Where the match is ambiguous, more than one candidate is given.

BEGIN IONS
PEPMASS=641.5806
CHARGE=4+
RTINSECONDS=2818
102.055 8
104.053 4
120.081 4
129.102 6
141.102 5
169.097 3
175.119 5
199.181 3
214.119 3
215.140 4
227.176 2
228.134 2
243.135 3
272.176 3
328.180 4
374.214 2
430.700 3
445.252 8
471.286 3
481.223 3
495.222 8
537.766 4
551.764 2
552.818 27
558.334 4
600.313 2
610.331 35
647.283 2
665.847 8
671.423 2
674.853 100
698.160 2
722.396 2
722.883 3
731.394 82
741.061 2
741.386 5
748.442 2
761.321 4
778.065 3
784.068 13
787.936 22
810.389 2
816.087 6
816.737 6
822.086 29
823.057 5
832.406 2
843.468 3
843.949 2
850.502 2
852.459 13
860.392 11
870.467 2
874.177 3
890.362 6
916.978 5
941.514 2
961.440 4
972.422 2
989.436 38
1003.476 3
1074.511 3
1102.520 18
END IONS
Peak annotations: 175.119 y1 +R; 374.214 y3 +QA; 445.252 y4 +A; 558.334 y5 +I; 671.423 y6 +L; 471.286 y8++ +NR; 552.818 y9++ +Y; 610.331 y10++ +D; 674.853 y11++ +E; 731.394 y12++ +L; 787.936 y13++ +L; 852.459 y14++ +E; 916.978 y15++ +E; 784.068 y19+++; 822.086 y20+++ +N; 214.119 b2 +VN; 600.313 b5 +ERT; 860.392 b7 +ME; 430.700 b7++; 989.436 b8 +E; 495.222 b8++; 1102.520 b9 +L; 551.764 b9++; 665.847 y11-H2O++; 722.396 y12-H2O++; 722.883 y12-NH3++; 843.949 y14-NH3++; 961.440 a8; 199.181 int LL-CO; 215.140 int EL-CO; 227.176 int LL; 243.135 int EL; 102.055 imm E; 104.053 imm M
Putative IDs:
- VNERTMEELLEDYNRLIAQAR (confidence 0.99)
Formula: C108H179N33O37S; Monoisotopic mass: 2562.2860 Da; From protein: Dihydrolipoamide acetyltransferase component of pyruvate dehydrogenase complex (Amuc_0885, B2UQI3); Position in protein: 308-328; Neutral mass: 2562.293 Da

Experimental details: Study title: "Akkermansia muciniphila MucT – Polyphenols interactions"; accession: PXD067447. The analysed material came from Akkermansia muciniphila ATCC BAA-835. Sample details: strain: MucT (ATCC BAA-835); material: cells; medium: basal medium; treatment: vehicle control; time: 21 h. Peptides were generated by digestion with trypsin. Fragmentation: HCD; instrument: Orbitrap Exploris 480.